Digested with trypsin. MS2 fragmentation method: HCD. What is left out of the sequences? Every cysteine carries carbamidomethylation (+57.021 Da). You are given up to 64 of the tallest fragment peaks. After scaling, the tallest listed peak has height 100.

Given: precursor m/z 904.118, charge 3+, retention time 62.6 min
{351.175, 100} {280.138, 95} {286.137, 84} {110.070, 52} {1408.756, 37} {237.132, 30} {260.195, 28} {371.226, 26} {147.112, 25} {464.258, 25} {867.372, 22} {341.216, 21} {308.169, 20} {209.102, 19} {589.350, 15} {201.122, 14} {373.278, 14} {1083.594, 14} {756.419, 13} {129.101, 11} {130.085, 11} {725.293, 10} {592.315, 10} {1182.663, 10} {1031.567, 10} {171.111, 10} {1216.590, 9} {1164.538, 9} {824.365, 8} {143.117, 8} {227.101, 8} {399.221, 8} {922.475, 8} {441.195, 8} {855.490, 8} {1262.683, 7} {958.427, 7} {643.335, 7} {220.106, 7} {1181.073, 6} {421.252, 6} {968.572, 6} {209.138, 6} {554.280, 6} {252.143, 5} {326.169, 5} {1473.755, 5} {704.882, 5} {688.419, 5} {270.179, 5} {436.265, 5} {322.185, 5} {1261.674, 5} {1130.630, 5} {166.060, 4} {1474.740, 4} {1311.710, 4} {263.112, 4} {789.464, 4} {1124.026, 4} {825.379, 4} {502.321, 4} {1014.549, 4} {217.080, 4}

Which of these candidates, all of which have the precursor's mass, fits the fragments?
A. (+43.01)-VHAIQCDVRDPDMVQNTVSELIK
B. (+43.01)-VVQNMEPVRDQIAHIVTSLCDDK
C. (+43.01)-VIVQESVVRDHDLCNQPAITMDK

A, that is, (+43.01)-VHAIQCDVRDPDMVQNTVSELIK. Counting the matched b and y ions gives 18 for A, 1 for B and 1 for C.

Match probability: 0.99
Labelled peaks: H immonium at 110.070 | y1-18 at 129.101 | y1-17 at 130.085 | y1 at 147.112 | int TV at 201.122 | int HA at 209.102 | int SE at 217.080 | a2 at 252.143 | y2 at 260.195 | b2 at 280.138 | int HAI at 322.185 | b3 at 351.175 | y3 at 373.278 | a4 at 436.265 | b4 at 464.258 | y4 at 502.321 | y5 at 589.350 | b5 at 592.315 | y6 at 688.419 | y7 at 789.464 | b7 at 867.372 | y16(2+) at 922.475 | y9 at 1031.567 | y19(2+) at 1124.026 | y10 at 1130.630 | y11 at 1261.674 | y11 iso1 at 1262.683 | y13 at 1473.755